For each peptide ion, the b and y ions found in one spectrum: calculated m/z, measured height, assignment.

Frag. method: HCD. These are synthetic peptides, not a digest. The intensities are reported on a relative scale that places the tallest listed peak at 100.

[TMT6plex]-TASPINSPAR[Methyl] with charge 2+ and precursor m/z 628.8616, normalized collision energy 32
189.135	100 y1
331.218	71 b1
357.224	13 y3
384.722	2 y7 2+
402.255	58 b2
428.238	4 y8 2+
444.257	13 y4
489.287	86 b3
558.299	7 y5
586.340	3 b4
699.424	24 b5
768.436	28 y7
813.467	16 b6
855.468	14 y8
900.499	17 b7
926.505	12 y9
1068.589	8 b9

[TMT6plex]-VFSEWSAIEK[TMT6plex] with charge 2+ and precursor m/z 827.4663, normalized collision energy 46
329.239	100 b1
376.276	47 y1
476.307	44 b2
505.318	30 y2
563.339	37 b3
618.402	14 y3
689.440	10 y4
692.382	60 b4
776.472	14 y5
878.461	19 b5
962.551	5 y6
965.493	21 b6
1036.530	6 b7
1149.614	1 b8

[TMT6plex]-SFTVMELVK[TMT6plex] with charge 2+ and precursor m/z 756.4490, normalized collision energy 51
317.202	100 b1
376.276	44 y1
464.271	76 b2
475.344	17 y2
565.318	100 b3
588.428	8 y3
664.387	51 b4
795.427	21 b5
848.511	3 y5
924.470	14 b6

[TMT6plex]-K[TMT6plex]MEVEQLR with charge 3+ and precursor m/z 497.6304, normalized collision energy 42
175.119	100 y1
288.203	8 y2
294.218	15 b1 2+
359.738	7 b2 2+
416.262	22 y3
424.259	76 b3 2+
473.793	46 b4 2+
538.315	46 b5 2+
545.304	8 y4
587.428	4 b1
602.344	14 b6 2+
644.373	18 y5
658.886	10 b7 2+
773.415	7 y6
847.511	6 b3
904.456	12 y7
946.580	3 b4
1075.622	4 b5